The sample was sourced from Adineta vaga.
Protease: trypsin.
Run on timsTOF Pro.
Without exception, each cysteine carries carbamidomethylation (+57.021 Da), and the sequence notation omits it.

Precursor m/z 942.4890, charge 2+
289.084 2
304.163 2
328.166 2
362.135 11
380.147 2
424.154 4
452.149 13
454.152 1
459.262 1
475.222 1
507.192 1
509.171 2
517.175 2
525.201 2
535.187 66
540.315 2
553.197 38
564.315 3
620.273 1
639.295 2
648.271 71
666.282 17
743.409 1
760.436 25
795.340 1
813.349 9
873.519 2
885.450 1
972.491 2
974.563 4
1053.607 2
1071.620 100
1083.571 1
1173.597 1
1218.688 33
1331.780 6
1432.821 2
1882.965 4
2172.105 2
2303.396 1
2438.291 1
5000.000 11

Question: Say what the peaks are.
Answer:
y2	304.163
y4	564.315
y6	760.436
y7	873.519
y8	974.563
y9	1071.620
y10	1218.688
y11	1331.780
y12	1432.821
b2	289.084
b3	452.149
b4	553.197
b5	666.282
b6	813.349
y6-NH3	743.409
y9-H2O	1053.607
b4-H2O	535.187
b5-H2O	648.271
b6-H2O	795.340
a3	424.154
a4	525.201
internal-DYT-H2O	362.135
internal-DYT	380.147
internal-TLFP	459.262

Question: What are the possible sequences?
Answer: [+42.0106]-MDYTLFPTIPVFLER
Confidence in the match: very strong
Alternatives: none found

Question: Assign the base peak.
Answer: m/z 1071.620 corresponds to y9, i.e. the last 9 residues (PTIPVFLER), charge 1+.